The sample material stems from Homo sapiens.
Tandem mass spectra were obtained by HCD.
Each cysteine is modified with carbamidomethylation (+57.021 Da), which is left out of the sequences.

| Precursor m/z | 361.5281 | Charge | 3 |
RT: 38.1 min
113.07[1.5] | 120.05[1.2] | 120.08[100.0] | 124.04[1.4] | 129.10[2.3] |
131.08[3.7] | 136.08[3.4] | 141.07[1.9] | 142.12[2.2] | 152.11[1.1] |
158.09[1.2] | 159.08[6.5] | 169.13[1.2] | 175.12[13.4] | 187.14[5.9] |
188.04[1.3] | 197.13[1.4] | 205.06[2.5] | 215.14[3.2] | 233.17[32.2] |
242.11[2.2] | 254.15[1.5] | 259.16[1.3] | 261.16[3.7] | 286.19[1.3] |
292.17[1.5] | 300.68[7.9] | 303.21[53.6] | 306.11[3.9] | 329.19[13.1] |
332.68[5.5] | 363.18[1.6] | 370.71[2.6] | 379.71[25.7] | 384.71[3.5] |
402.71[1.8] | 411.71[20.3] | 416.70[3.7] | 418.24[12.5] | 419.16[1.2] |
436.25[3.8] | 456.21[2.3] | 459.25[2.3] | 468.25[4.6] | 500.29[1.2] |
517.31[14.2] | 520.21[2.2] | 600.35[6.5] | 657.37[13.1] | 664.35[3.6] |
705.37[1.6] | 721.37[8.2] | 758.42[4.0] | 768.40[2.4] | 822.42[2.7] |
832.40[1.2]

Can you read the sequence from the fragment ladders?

In neutral form, the 3+ precursor at m/z 361.5281 has a mass of 1081.562 Da.

The y series is read from the C-terminus and starts from water plus a proton (19.018):
y1 175.12: +156.10 = R
y2 303.21: +128.09 = K
y3 418.24: +115.03 = D
y4 517.31: +99.07 = V
y5 664.35: +147.04 = M(+15.99)
y6 721.37: +57.02 = G
y7 822.42: +101.05 = T
From: last y ion; to: whole peptide (MH+); difference: 260.15 = a gap (could be F + L/I, in either order)

Result: [260.15 Da]TGM(ox)VDKR, incomplete where a mass is shown.

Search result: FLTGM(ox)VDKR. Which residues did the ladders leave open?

260.15 = FL (calculated 260.152)
Total: 1081.559 Da calculated, 1081.562 Da from the precursor.

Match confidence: 0.99
Peak assignments: 120.08 (imm(F)), 131.08 (TG-28 internal), 141.07 (TG-18 internal), 158.09 (y1-17), 159.08 (TG internal), 175.12 (y1), 187.14 (LT-28 internal), 197.13 (LT-18 internal), 205.06 (GM(ox) internal), 215.14 (LT internal), 233.17 (a2), 259.16 (y4(2+)), 261.16 (b2), 286.19 (y2-17), 300.68 (y5-64(2+)), 303.21 (y2), 306.11 (TGM(ox) internal), 332.68 (y5(2+)), 379.71 (y7-64(2+)), 402.71 (y7-18(2+)), 411.71 (y7(2+)), 418.24 (y3), 419.16 (GM(ox)VD internal), 436.25 (y8-64(2+)), 459.25 (y8-18(2+)), 468.25 (y8(2+)), 500.29 (y4-17), 517.31 (y4), 600.35 (y5-64), 657.37 (y6-64), 664.35 (y5), 721.37 (y6), 758.42 (y7-64), 822.42 (y7)